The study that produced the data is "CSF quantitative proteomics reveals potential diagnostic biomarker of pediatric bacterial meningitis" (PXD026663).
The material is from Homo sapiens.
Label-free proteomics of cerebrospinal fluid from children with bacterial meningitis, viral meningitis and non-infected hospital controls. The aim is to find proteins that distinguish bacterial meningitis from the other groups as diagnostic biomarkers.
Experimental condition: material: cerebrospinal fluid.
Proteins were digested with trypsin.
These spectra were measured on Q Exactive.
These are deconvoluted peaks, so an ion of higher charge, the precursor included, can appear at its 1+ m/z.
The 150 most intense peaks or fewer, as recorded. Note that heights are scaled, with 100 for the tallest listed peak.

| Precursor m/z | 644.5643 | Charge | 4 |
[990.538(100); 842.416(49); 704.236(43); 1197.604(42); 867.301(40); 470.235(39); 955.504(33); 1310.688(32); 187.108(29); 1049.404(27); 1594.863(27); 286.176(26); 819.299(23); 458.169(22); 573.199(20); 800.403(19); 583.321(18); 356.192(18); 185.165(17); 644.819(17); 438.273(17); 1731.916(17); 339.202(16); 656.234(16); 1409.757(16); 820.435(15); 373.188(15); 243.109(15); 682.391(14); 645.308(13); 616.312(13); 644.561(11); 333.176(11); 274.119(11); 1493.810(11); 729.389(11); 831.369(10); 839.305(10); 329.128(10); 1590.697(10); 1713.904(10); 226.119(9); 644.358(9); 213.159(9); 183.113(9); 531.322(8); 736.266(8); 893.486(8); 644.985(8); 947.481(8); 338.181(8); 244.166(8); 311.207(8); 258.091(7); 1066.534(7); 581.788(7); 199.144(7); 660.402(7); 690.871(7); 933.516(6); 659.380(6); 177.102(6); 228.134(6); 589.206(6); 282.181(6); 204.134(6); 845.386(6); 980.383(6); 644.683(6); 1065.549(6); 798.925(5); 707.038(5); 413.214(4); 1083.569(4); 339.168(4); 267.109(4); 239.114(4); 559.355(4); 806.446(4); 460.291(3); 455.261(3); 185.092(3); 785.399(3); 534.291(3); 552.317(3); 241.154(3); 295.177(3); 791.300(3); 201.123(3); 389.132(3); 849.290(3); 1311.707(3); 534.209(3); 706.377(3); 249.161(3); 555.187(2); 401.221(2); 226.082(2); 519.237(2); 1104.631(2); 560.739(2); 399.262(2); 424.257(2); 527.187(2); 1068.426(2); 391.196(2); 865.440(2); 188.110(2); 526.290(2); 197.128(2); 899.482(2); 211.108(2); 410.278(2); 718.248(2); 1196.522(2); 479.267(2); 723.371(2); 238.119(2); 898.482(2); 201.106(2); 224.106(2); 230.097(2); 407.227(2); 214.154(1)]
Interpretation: MPC[Carbamidomethyl]AEDYLSVVLNQLC[Carbamidomethyl]VLHEK[Carbamidomethyl] - 50%; alternatively MPC[Carbamidomethyl]AEDYLSVVLNQLC[Carbamidomethyl]VLHE[Carbamidomethyl]K - 20%; alternatively none of these - 30%
Neutral mass: 2574.228 Da
Annotation, assuming the first:
  187.108 y1-NH3
  188.110 y1-NH3 M+1
  201.106 a2
  204.134 y1
  228.134 y5^3+
  286.176 internal-SVV
  329.128 internal-PC[Carbamidomethyl]A
  333.176 y2
  356.192 internal-LNQ
  373.188 internal-LC[Carbamidomethyl]V
  389.132 b3
  399.262 internal-LSVV
  455.261 internal-VLNQ
  458.169 internal-PC[Carbamidomethyl]AE
  470.235 y3
  573.199 internal-PC[Carbamidomethyl]AED
  583.321 y4
  589.206 b5
  644.561 prec^4+
  682.391 y5
  704.236 b6
  736.266 internal-PC[Carbamidomethyl]AEDY
  839.305 a7
  842.416 y6
  849.290 b7-H2O
  867.301 b7
  955.504 y7
  980.383 b8
  1049.404 b9-H2O
  1065.549 y8-H2O
  1066.534 y8-NH3
  1083.569 y8
  1197.604 y9
  1310.688 y10
  1409.757 y11